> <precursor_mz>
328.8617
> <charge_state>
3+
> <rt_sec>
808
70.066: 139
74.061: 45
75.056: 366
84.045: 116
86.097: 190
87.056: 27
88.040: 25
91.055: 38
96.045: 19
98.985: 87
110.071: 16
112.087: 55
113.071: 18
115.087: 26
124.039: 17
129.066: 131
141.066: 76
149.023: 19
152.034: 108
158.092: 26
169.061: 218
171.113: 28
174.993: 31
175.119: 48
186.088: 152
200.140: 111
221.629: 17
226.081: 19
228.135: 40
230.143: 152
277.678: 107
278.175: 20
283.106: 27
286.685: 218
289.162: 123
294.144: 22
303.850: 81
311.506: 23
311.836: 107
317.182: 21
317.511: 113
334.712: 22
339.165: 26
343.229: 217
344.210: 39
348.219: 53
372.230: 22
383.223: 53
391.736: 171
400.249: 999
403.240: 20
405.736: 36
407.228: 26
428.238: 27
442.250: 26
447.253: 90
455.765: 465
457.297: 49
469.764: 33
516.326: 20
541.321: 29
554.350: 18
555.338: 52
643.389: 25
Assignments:
mz,ion
175.119,y1
289.162,y3
230.143,y4(2+)
286.685,y5(2+)
343.229,y6(2+)
400.249,y7(2+)
186.088,b2
405.736,b8(2+)
442.250,y4-17
221.629,y4-17(2+)
555.338,y5-17
278.175,y5-17(2+)
334.712,y6-17(2+)
391.736,y7-17(2+)
455.765,y8-17(2+)
169.061,b2-17
283.106,b3-17
158.092,a2
200.140,NL-28 internal
228.135,NL internal
84.045,immonium Q-17
86.097,immonium L/I
87.056,immonium N
112.087,immonium R-17
Sequence: GQNLLR[+14.0157]GGR (0.99)
Modifications: methylation on R6
Chemical formula: C40H73N17O12
Theoretical neutral mass: 983.5625 Da
Error: +0.8 ppm
Bonds covered: 6 of 8
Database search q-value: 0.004
Observed mass: 983.563 Da

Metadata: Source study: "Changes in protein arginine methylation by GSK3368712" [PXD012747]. Origin (species): Homo sapiens. Urea lysis, reduction, alkylation, trypsin digestion, C18 desalting; immunoaffinity enrichment (MethylScan) with mono-methyl, asymmetric and symmetric dimethyl arginine motif antibodies; STAGE tip cleanup, secondary trypsin digest; label-free LC-MS/MS on Orbitrap Fusion Lumos. The protease here was trypsin. Fragmentation method: HCD.